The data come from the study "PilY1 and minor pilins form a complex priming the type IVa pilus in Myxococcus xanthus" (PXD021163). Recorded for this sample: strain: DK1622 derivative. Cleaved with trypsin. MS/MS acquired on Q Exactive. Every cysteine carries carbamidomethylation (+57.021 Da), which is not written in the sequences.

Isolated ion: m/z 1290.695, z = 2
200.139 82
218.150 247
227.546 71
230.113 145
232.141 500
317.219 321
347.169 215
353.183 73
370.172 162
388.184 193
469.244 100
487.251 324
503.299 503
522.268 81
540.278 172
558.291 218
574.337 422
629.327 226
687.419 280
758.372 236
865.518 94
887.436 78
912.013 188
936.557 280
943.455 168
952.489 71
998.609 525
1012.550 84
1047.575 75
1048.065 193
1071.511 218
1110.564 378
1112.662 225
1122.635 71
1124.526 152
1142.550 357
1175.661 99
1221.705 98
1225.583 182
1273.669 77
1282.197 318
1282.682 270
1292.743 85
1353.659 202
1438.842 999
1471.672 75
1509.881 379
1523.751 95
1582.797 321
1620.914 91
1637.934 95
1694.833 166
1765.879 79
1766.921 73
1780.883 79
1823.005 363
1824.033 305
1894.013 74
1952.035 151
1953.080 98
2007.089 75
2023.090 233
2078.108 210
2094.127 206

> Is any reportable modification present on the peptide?
No modification to report.

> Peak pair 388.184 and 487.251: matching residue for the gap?
The spacing comes out at 99.067. That corresponds to valine (V), residue mass 99.068.

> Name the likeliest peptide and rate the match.
ASTQVAAEGQQAPTKNPTLLAWVAK [very strong, 99%]

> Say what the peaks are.
200.139 -> y_2-H2O | 218.150 -> y_2 | 230.113 -> internal TQ | 317.219 -> y_3 | 370.172 -> b_4-H2O | 388.184 -> b_4 | 469.244 -> b_5-H2O | 487.251 -> b_5 | 503.299 -> y_4 | 540.278 -> b_6-H2O | 558.291 -> b_6 | 574.337 -> y_5 | 629.327 -> b_7 | 687.419 -> y_6 | 758.372 -> b_8 | 912.013 -> y_17^2 | 943.455 -> b_10 | 998.609 -> y_9 | 1047.575 -> y_20^2 | 1071.511 -> b_11 | 1112.662 -> y_10 | 1124.526 -> b_12-H2O | 1142.550 -> b_12 | 1282.197 -> precursor-NH3^2 | 1438.842 -> y_13 | 1509.881 -> y_14 | 1582.797 -> b_16 | 1620.914 -> y_15-NH3 | 1637.934 -> y_15 | 1780.883 -> b_18 | 1823.005 -> y_17 | 1952.035 -> y_18 | 2007.089 -> b_20 | 2023.090 -> y_19 | 2078.108 -> b_21 | 2094.127 -> y_20

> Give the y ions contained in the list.
y2, y3, y4, y5, y6, y9, y10, y13, y14, y15, y17, y18, y19 and y20.

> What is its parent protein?
Phosphoenolpyruvate carboxykinase [GTP] (pckG, Q1DCV2), residues 2 to 26.

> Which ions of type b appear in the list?
b4, b5, b6, b7, b8, b10, b11, b12, b16, b18, b20 and b21.

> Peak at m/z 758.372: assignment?
m/z 758.372: b_8, the first 8 residues (ASTQVAAE), charge 1+.